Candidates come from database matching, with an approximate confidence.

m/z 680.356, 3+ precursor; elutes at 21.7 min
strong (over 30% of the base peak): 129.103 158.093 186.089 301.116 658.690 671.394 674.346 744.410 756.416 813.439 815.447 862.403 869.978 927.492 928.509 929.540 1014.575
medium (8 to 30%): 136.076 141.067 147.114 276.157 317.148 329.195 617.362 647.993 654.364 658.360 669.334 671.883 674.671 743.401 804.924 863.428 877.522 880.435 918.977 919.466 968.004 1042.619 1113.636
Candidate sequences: {"NADLNGFGHVHFLGGKVEK": 0.99}
Intensity explained: 59% | Bond coverage: 11 of 18 | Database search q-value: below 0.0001 | Taxon: Acididesulfobacillus acetoxydans | Neutral mass: 2038.046 Da | Stretches of unproven order: N1-A2, G6-F7, G8-H9, F12-L13, G14-V17
Explained peaks: 147.114 -> y1 | 276.157 -> y2 | 617.362 -> y6 | 877.522 -> y8 | 1014.575 -> y9 | 1113.636 -> y10 | 654.364 -> y12(2+) | 756.416 -> y14(2+) | 813.439 -> y15(2+) | 869.978 -> y16(2+) | 927.492 -> y17(2+) | 186.089 -> b2 | 301.116 -> b3 | 129.103 -> y1-18 | 804.924 -> y15-17(2+) | 918.977 -> y17-17(2+) | 158.093 -> a2 | 674.346 -> p-18(3+)

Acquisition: Source species: Acididesulfobacillus acetoxydans. Digestion enzyme: trypsin. Acquisition details: instrument Orbitrap Exploris 480, fragmentation HCD.